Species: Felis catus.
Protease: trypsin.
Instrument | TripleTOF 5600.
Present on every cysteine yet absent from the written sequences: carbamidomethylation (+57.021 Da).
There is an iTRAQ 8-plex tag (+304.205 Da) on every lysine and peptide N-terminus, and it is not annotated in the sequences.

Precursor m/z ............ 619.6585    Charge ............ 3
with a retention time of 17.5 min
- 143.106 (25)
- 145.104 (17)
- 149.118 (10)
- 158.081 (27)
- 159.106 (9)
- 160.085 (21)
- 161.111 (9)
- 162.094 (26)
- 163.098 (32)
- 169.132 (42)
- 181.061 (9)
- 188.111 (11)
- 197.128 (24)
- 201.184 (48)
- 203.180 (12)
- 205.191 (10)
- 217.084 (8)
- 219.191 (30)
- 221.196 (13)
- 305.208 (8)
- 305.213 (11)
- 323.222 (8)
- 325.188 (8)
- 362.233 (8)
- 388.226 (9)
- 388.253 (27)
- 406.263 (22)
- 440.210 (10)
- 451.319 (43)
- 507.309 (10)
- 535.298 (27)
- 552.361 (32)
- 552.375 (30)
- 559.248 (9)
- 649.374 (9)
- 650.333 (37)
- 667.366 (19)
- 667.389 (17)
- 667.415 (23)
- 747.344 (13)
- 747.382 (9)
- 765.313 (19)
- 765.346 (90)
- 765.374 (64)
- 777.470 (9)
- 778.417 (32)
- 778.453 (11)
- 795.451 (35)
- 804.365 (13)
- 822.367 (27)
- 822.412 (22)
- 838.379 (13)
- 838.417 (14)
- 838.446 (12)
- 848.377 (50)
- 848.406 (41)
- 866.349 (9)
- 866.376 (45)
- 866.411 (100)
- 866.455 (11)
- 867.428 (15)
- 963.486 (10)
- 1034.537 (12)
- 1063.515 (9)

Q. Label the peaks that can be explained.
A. y1 = 451.319 | y2 = 552.361 | y3 = 667.389 | y4 = 795.451 | b1 = 406.263 | b2 = 535.298 | b3 = 650.333 | b4 = 765.346 | b5 = 866.411 | y3-H2O = 649.374 | y3-H2O++ = 325.188 | y4-NH3 = 778.417 | b4-H2O = 747.344 | b5-H2O = 848.406 | a2 = 507.309 | intact tag = 305.213

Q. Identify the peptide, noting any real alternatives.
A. TEDDTPVQDTK
Match confidence: 99%
Close rivals: none

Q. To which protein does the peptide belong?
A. RCSD domain containing 1 (RCSD1, A0ABI7WGI3), residues 473 to 483.

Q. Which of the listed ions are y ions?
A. y1, y2, y3 and y4.

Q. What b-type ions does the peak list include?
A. b1, b2, b3, b4 and b5.

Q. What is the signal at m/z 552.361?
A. The peak at m/z 552.361 comes from y2, that is, the last 2 residues (TK), charge 1+.